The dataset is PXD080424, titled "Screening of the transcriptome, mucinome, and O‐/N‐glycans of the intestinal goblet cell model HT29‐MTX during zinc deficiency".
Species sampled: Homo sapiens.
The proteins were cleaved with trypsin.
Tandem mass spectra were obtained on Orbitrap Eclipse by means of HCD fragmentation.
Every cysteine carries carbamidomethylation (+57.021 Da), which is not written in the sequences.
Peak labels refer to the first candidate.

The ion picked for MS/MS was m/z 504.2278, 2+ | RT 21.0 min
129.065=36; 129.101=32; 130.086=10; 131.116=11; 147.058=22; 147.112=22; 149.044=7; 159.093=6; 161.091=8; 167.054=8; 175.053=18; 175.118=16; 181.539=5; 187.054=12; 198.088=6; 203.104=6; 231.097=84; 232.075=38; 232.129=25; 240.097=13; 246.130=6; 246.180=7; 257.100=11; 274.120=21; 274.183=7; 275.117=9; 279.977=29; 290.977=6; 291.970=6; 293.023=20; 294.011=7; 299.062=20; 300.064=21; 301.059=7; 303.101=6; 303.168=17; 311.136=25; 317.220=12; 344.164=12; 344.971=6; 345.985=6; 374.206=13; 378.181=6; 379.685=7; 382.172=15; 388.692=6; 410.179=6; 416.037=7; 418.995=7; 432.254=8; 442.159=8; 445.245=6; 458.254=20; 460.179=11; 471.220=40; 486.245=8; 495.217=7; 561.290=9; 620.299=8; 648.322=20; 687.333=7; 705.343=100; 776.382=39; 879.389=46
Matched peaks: {"147.112": "y1+ +K", "246.180": "y2+ +V", "317.220": "y3+ +A", "561.290": "y5+ +ED", "648.322": "y6+ +S", "705.343": "y7+ +G", "776.382": "y8+ +A", "388.692": "y8++", "232.075": "b2+ +AC", "129.101": "y1-H2O+", "130.086": "y1-NH3+", "687.333": "y7-H2O+", "379.685": "y8-H2O++", "275.117": "a3+", "495.217": "p-H2O++"}
Putative peptide: ACAGSEDAVK
Posterior probability: 99%
Modifications: only the fixed ones
Formula: C39H66N12O17S
Monoisotopic mass: 1006.4390 Da
Mass error: +2.1 ppm
Share of listed intensity explained: 31%
Bond coverage: 7 of 9
Observed mass: 1006.441 Da
Peptide ends: one end was not made by the enzyme